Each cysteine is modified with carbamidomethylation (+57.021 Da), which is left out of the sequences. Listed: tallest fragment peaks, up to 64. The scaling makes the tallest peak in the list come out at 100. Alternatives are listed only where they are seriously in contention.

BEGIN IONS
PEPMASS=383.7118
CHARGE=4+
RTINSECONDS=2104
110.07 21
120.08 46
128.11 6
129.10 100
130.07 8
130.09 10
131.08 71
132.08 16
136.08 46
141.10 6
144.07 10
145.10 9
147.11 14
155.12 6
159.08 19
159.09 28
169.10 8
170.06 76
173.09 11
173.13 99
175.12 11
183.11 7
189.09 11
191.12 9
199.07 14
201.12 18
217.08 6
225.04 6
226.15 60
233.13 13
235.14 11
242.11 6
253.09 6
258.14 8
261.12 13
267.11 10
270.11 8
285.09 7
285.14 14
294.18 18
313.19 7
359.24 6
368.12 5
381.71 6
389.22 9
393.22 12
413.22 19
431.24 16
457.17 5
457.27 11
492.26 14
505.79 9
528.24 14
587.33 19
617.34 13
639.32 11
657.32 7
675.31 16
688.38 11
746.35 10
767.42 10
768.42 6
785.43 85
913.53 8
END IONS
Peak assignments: 110.07: H immonium | 120.08: F immonium | 129.10: y1-H2O | 130.09: y1-NH3 | 131.08: a2 | 136.08: Y immonium | 147.11: y1 | 159.08: b2 | 242.11: b3-H2O | 258.14: int ASV | 294.18: y2 | 389.22: int YPK | 393.22: y7(2+) | 431.24: y3 | 457.27: y8(2+) | 492.26: int PASVH | 505.79: y9(2+) | 587.33: y10(2+) | 617.34: y5 | 639.32: int PASVHF | 688.38: y6 | 767.42: y7-H2O | 785.43: y7 | 913.53: y8
Sequence: SATVYPKPASVHFK (prob. 99%)
PTMs: none | Chemical formula: C72H110N18O19 | Precursor error: -0.9 ppm | Explained intensity: 49% | Organism: Homo sapiens

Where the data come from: Organism(s): Homo sapiens. Enzymatic digestion was performed using trypsin. Fragmentation type: HCD.